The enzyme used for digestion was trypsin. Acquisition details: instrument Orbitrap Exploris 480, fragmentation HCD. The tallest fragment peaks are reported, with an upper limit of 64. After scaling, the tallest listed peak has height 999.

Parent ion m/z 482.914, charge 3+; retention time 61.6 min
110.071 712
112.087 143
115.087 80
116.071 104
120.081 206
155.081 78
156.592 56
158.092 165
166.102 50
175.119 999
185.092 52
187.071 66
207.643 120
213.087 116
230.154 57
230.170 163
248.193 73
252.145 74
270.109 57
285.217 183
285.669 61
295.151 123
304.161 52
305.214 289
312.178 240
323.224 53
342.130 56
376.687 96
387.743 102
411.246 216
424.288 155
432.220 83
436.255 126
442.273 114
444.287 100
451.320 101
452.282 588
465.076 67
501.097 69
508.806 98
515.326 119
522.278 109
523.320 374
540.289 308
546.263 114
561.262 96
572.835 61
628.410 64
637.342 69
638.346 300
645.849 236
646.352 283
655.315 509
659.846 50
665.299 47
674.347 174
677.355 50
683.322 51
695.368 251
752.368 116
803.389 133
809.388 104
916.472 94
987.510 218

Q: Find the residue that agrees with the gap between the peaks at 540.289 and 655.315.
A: A difference of 115.026 is observed; it matches aspartate (D), residue mass 115.027.

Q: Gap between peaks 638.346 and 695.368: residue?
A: Gap 57.022: glycine (G), residue mass 57.021.

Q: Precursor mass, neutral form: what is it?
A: M = (m/z − 1.00728) × 3 = 1445.720 Da.

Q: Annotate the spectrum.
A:
m/z 175.119: y_1
m/z 110.071: imm H
m/z 452.282: b_1
m/z 655.315: y_5
m/z 523.320: b_2
m/z 540.289: y_4
m/z 638.346: b_3
m/z 305.214: cleaved tag
m/z 695.368: b_4
m/z 312.178: y_2
m/z 411.246: y_3
m/z 120.081: imm F
m/z 158.092: y_1-NH3
m/z 424.288: a_1
m/z 112.087: imm R-NH3
m/z 295.151: y_2-NH3
m/z 752.368: y_6
m/z 213.087: PD internal
m/z 522.278: y_4-H2O
m/z 809.388: y_7
m/z 376.687: y_6^2+
m/z 155.081: GP internal
m/z 187.071: AD internal
m/z 270.109: DGP internal
m/z 342.130: PDE internal
m/z 156.592: y_2^2+
m/z 185.092: PD-CO internal
m/z 677.355: b_4-H2O

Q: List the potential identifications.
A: [TMTpro]-FADGPDEVHR
Probability correct: 0.99
Also possible: none
Looks chimeric with: [TMTpro]-RALELEQER [z=3] - y_2 304.161, y_3 432.220, y_4 561.262, y_5 674.347, y_6 803.389, y_7 916.472, y_8 987.510